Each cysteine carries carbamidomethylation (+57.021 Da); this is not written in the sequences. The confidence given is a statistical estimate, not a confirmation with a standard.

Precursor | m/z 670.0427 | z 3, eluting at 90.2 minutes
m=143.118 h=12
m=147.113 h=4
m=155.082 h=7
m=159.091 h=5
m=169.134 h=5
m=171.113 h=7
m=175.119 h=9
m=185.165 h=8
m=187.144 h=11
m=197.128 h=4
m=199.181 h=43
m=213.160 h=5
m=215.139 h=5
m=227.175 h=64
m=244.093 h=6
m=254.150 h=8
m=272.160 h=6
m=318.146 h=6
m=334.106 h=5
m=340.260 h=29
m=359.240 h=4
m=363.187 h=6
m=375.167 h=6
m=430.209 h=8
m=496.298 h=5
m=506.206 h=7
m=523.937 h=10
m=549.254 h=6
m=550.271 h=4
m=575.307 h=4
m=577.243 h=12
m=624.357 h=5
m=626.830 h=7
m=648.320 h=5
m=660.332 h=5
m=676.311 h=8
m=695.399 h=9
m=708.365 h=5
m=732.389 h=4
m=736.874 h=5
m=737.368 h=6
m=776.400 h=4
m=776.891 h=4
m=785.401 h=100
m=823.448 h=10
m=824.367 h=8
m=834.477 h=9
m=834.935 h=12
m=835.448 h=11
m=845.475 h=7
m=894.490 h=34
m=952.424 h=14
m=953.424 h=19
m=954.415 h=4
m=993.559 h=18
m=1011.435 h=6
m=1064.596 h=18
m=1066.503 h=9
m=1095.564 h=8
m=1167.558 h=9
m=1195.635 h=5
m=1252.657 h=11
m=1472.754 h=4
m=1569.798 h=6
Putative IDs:
1. IIIVPGYGMAVAQAQHALR | 99%
Error: -1.3 ppm; Bonds covered: 16 of 18; Order not fixed by the main ion series: A17-L18
Fragment ions:
internal AV-CO: 143.118
internal PG: 155.082
internal VP-CO: 169.134
internal AV: 171.113
y1: 175.119
internal IV-CO: 185.165
internal VP: 197.128
a2: 199.181
internal IV: 213.160
b2: 227.175
internal VPG: 254.150
internal PGY: 318.146
b3: 340.260
y3: 359.240
internal PGYG: 375.167
y4: 496.298
internal PGYGM: 506.206
internal PGYGMA: 577.243
y5: 624.357
y12^2+: 626.830
y6: 695.399
y13^2+: 708.365
y14^2+: 736.874
y15-NH3^2+: 776.891
y15^2+: 785.401
y7: 823.448
y16^2+: 834.935
y8: 894.490
y9: 993.559
y10: 1064.596
y11: 1195.635
y12: 1252.657
y14: 1472.754
y15: 1569.798

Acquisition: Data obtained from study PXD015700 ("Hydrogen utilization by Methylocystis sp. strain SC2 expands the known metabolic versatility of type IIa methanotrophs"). Species: Methylocystis hydrogenophila. Sample conditions: strain: SC2; material: cells. Protease: trypsin. Acquisition was done on Q Exactive.